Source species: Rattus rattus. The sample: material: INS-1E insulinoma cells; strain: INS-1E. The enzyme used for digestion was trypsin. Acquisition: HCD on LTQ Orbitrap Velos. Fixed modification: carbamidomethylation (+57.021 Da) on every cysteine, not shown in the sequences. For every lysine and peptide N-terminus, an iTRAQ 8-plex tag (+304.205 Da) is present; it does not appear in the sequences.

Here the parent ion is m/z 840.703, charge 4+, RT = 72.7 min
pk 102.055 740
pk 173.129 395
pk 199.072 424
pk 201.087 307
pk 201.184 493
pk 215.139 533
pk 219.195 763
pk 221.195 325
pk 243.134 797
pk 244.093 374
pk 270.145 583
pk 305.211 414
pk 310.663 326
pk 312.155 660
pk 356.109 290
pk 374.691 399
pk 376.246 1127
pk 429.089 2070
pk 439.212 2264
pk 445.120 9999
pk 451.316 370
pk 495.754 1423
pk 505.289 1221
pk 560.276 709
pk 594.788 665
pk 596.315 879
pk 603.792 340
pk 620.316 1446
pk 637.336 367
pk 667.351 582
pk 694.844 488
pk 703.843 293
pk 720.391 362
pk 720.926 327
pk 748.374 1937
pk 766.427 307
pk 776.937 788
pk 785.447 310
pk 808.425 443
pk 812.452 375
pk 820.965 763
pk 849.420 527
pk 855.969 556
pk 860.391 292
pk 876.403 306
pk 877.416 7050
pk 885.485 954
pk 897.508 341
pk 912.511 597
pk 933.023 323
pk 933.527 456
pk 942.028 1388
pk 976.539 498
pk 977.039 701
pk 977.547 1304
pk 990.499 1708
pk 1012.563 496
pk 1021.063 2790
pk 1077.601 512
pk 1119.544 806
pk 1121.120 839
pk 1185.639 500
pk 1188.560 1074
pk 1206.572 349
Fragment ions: 596.32 (y5); 667.35 (y6); 766.43 (y7); 720.93 (y10++); 785.45 (y11++); 820.97 (y12++); 885.49 (y13++); 942.03 (y14++); 977.55 (y15++); 1021.06 (y16++); 1077.60 (y17++); 1121.12 (y18++); 1185.64 (y19++); 376.25 (b1); 505.29 (b2); 620.32 (b3); 748.37 (b4); 877.42 (b5); 990.50 (b6); 1119.54 (b7); 1206.57 (b8); 201.09 (y2-NH3); 776.94 (y11-NH3++); 812.45 (y12-NH3++); 933.02 (y14-H2O++); 860.39 (b5-NH3); 1188.56 (b8-H2O); 720.39 (a4); 849.42 (a5); 215.14 (internal EL-CO); 243.13 (internal EL); 244.09 (internal DQ); 102.06 (immonium E); 305.21 (intact tag); 933.53 (y14-H2O++ M+1)
Peptide call: AEDQELESLSAIEAELEKVAHQLQA
Match probability: 99%
Modified residues: only the fixed ones
Matched intensity: 56%
Cleavages seen: 18 of 24
Precursor neutral mass: 3358.783 Da